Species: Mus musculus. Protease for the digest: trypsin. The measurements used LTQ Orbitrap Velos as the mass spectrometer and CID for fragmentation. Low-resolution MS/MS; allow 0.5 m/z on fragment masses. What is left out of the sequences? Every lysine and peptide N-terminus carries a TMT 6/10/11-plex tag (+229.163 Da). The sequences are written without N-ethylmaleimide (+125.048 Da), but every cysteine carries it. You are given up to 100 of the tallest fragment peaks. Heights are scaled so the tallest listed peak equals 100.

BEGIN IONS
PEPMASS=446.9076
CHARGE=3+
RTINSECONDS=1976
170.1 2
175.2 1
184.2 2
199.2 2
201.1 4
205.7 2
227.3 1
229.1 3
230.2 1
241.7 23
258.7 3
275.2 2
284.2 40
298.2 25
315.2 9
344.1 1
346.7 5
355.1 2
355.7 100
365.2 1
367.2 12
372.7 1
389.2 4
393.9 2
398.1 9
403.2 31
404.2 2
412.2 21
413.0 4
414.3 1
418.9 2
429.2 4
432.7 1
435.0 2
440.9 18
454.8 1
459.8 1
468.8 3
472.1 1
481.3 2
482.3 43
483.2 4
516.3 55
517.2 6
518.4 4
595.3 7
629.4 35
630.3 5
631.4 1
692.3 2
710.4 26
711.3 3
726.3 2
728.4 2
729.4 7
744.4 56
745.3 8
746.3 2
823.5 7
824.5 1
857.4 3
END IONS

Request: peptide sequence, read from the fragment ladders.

Precursor at m/z 446.9076 and 3+, hence neutral mass 1337.701 Da.

We read the y series from the C-terminus, starting from water plus a proton (19.018):
y2 403.2: +384.2 = possibly C(+125.05) + R (order not shown)
y3 516.3: +113.1 = L/I
y4 629.4: +113.1 = L/I
y5 744.4: +115.0 = D
y6 857.4: +113.0 = L/I
How far from the last y ion to MH+? 481.3 = possibly D + H, after taking off the terminal +229.16 (order not shown)

In the b series, reading runs from the N-terminus and begins at a proton (1.007):
b1 367.2: +366.2 = H with the terminal +229.16
b2 482.3: +115.1 = D
b3 595.3: +113.0 = L/I
b4 710.4: +115.1 = D
b5 823.5: +113.1 = L/I
Delta mass, final b ion to full peptide (MH+ minus water): 497.2 = a gap of unknown composition

Together the steps give HDLDLL<gap 384.2>, with each open stretch written as its mass. Mass does not tell L from I, so L stands for either.

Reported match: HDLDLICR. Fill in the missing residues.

C[+125.0477]R accounts for the 384.2 gap (calc. 384.158).
Whole peptide: calculated 1337.696 Da, measured 1337.701.

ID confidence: near certain, 99%
Fragment ions:
| m/z | ion |
|---|---|
| 241.7 | b_2++ |
| 258.7 | y_3++ |
| 298.2 | b_3++ |
| 315.2 | y_4++ |
| 346.7 | b_4-H2O++ |
| 355.7 | b_4++ |
| 367.2 | b_1 |
| 403.2 | y_2 |
| 404.2 | y_2 isotope |
| 412.2 | b_5++ |
| 429.2 | y_6++ |
| 440.9 | p-H2O+++ |
| 468.8 | b_6++ |
| 482.3 | b_2 |
| 483.2 | b_2 isotope |
| 516.3 | y_3 |
| 517.2 | y_3 isotope |
| 595.3 | b_3 |
| 629.4 | y_4 |
| 630.3 | y_4 isotope |
| 692.3 | b_4-H2O |
| 710.4 | b_4 |
| 711.3 | b_4 isotope |
| 744.4 | y_5 |
| 745.3 | y_5 isotope |
| 823.5 | b_5 |
| 824.5 | b_5 isotope |
| 857.4 | y_6 |